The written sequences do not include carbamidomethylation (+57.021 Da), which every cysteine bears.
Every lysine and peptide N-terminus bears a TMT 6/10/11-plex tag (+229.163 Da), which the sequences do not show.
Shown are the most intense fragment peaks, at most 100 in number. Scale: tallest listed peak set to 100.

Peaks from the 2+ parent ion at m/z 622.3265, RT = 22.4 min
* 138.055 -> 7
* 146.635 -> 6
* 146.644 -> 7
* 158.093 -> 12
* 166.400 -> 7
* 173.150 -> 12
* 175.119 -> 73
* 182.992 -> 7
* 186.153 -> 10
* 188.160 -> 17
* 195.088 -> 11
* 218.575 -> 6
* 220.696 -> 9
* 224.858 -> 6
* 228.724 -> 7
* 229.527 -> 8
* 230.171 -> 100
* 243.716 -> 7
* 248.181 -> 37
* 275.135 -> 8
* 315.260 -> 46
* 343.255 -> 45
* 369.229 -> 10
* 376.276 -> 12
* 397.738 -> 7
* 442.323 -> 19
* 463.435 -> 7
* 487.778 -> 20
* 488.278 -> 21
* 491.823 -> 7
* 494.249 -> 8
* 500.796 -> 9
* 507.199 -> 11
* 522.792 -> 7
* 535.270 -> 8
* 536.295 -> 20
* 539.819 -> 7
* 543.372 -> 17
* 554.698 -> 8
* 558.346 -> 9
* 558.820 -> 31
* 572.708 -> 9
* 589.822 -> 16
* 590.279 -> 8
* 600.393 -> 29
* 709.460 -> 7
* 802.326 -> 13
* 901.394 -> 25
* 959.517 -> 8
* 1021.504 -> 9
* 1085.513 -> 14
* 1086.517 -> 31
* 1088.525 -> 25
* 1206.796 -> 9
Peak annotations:
- y(1), 175.119
- y(4), 507.199
- y(7), 802.326
- y(8), 901.394
- b(1), 343.255
- b(2), 442.323
- b(3), 543.372
- b(4), 600.393
- b(5)^2+, 369.229
- b(6)^2+, 397.738
- b(8)^2+, 535.270
- y(1)-NH3, 158.093
- a(1), 315.260
- whole tag, 230.171
Best hit: LVTGHGCDR, probability 99%
Formula: C48[13C]4H87N16[15N]O16S
Theoretical neutral mass: 1242.6342 Da
Explained intensity: 47%
Bonds covered: 7 of 8
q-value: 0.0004
Protein: Laminin subunit beta-2 (Lamb2, Q61292)
Location: 499-507
Protein's organism: Mus musculus
Measured neutral mass: 1242.638 Da

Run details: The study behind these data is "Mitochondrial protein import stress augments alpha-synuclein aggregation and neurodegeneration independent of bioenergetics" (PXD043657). Source organism: Mus musculus. The sample: material: spinal cord, Triton X-100 insoluble fraction; extract: 0.5% Triton X-100 insoluble fraction. The proteins underwent trypsin digestion. Instrument: Orbitrap Fusion Lumos.